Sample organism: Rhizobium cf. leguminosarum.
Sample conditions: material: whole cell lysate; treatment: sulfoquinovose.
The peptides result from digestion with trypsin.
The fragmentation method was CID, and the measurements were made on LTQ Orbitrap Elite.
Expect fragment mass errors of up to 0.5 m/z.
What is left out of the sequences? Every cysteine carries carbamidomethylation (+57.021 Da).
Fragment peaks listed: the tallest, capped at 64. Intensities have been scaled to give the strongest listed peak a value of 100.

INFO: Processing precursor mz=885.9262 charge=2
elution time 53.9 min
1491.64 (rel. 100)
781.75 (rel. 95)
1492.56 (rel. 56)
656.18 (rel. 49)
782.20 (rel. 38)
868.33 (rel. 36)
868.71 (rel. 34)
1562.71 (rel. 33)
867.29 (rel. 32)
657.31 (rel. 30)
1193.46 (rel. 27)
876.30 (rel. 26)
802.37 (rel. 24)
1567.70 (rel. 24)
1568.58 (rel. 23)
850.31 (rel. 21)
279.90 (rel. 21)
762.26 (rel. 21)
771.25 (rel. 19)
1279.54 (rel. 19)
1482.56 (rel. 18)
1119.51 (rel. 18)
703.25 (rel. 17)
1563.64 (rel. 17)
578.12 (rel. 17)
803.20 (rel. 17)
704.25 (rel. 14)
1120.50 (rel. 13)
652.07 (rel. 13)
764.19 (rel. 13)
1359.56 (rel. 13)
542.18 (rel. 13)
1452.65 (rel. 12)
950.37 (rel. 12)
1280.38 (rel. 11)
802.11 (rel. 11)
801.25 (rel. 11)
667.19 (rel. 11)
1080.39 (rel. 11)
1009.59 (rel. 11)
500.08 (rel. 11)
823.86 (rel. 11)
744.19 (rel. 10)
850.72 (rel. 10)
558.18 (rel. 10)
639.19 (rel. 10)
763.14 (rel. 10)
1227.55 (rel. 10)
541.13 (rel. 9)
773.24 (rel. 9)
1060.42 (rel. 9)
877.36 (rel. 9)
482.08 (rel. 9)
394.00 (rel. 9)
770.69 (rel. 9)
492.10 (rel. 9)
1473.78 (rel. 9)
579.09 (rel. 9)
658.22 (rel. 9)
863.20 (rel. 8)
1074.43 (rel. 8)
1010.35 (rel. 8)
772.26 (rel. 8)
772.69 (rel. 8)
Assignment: AHAPDCPFIAITGTN(+0.98)GK, firm, 98%
Mass error: -1.6 ppm; Matched intensity: 49%; Backbone bonds with an ion: 10 of 16; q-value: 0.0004
Ion assignments:
492.10: b5
578.12: y6
652.07: b6
762.26: y8
763.14: y8 iso1
772.69: y15-18(2+)
781.75: y15(2+)
850.31: y16(2+)
868.33: a8
1080.39: b10
1119.51: y11
1120.50: y11 iso1
1193.46: b11
1279.54: y12
1280.38: y12 iso1
1452.65: b14
1491.64: y14
1492.56: y14 iso1
1562.71: y15
1563.64: y15 iso1
1567.70: b15
1568.58: b15 iso1